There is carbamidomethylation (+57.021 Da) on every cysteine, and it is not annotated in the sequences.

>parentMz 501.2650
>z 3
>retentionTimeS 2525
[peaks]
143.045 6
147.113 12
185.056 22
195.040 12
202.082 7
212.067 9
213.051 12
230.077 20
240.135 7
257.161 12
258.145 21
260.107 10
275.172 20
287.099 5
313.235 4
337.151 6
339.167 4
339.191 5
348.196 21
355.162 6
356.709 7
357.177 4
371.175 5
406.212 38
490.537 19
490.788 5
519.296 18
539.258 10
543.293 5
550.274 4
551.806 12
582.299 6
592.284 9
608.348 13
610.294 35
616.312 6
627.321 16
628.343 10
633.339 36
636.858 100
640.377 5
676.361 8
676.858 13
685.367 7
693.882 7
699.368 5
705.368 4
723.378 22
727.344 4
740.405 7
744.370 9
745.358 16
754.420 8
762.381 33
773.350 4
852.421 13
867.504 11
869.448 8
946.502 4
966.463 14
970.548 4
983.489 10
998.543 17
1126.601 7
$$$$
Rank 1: DNGLRAIENLMQK
How sure: 99%
Modified residues: none
Formula: C62H108N20O21S
Backbone bonds with an ion: 12 of 12
Measured neutral mass: 1500.773 Da
Peak assignments:
| m/z | ion |
|---|---|
| 147.11 | y1 |
| 275.17 | y2 |
| 406.21 | y3 |
| 519.30 | y4 |
| 633.34 | y5 |
| 762.38 | y6 |
| 946.50 | y8 |
| 551.81 | y9²⁺ |
| 608.35 | y10²⁺ |
| 636.86 | y11²⁺ |
| 693.88 | y12²⁺ |
| 230.08 | b2 |
| 287.10 | b3 |
| 627.32 | b6 |
| 740.41 | b7 |
| 869.45 | b8 |
| 983.49 | b9 |
| 257.16 | y2-H2O |
| 258.15 | y2-NH3 |
| 616.31 | y5-NH3 |
| 744.37 | y6-H2O |
| 745.36 | y6-NH3 |
| 543.29 | y9-NH3²⁺ |
| 628.34 | y11-NH3²⁺ |
| 685.37 | y12-NH3²⁺ |
| 212.07 | b2-H2O |
| 213.05 | b2-NH3 |
| 539.26 | b5-NH3 |
| 610.29 | b6-NH3 |
| 723.38 | b7-NH3 |
| 852.42 | b8-NH3 |
| 966.46 | b9-NH3 |
| 202.08 | a2 |
| 260.11 | internal-MQ |
| 339.17 | internal-IEN-H2O |
| 357.18 | internal-IEN |

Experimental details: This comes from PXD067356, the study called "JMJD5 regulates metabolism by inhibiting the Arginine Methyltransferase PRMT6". The study's record names Homo sapiens and Mus musculus. PAC digest on HILIC beads (KingFisher) with trypsin; nanoLC on 25 cm Aurora C18 column, 70 min gradient; Orbitrap Fusion Lumos, DIA mode (45 windows). Experimental condition: genotype: JMJD5 wild type. The peptides come from proteins digested with trypsin. MS/MS on Orbitrap Fusion Lumos, fragmentation by HCD.